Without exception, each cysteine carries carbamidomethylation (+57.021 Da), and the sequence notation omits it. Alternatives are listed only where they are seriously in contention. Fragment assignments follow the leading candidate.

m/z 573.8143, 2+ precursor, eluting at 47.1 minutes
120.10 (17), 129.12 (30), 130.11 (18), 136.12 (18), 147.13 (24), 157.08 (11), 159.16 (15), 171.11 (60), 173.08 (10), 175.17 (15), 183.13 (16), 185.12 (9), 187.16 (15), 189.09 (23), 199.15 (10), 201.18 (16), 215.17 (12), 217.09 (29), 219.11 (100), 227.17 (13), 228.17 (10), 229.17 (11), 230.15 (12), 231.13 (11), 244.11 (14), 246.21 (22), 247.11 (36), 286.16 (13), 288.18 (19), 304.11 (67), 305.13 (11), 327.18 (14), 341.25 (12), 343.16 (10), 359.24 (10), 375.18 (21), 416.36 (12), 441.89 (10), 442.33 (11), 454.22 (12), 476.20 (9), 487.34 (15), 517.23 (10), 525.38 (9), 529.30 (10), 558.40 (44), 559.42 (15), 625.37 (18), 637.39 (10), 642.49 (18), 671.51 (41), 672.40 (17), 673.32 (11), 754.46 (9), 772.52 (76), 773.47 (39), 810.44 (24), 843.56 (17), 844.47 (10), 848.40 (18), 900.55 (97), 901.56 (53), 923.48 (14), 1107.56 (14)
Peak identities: {"y1-H2O": 129.12, "y1": 147.13, "a2": 219.11, "y2-NH3 or b2-H2O": 229.17, "y2": 246.21, "b2": 247.11, "b3-H2O": 286.16, "b3": 304.11, "y3-H2O": 341.25, "y3": 359.24, "b4": 375.18, "y4": 416.36, "b5": 476.20, "y5": 487.34, "y6": 558.40, "y6 M+1": 559.42, "y7": 671.51, "y7 M+1": 672.40, "y8": 772.52, "y8 M+1": 773.47, "y9": 843.56, "y9 M+1": 844.47, "y10": 900.55}
Putative peptide: DMGATIAAGIVK (almost certain)
Modified residues: none
Formula: C49H87N13O16S
Theoretical neutral mass: 1145.6114 Da
Matched intensity: 53%
Cleavages seen: 10 of 11
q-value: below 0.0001
Protein match: Elongation factor 1-alpha (tuf, A9A3J8)
Neutral mass: 1145.614 Da
Residues whose order the peaks leave open: D1-M2

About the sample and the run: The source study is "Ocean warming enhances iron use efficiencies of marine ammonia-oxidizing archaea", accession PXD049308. Sampled organism(s): Nitrosopumilus maritimus SCM1. Conditions of this sample: strain: SCM1; material: whole cells; medium: trace metal clean medium with 1 mM ammonia. The protease here was trypsin. Analysis was carried out on Orbitrap Fusion. Fragment tolerance: 0.5 m/z.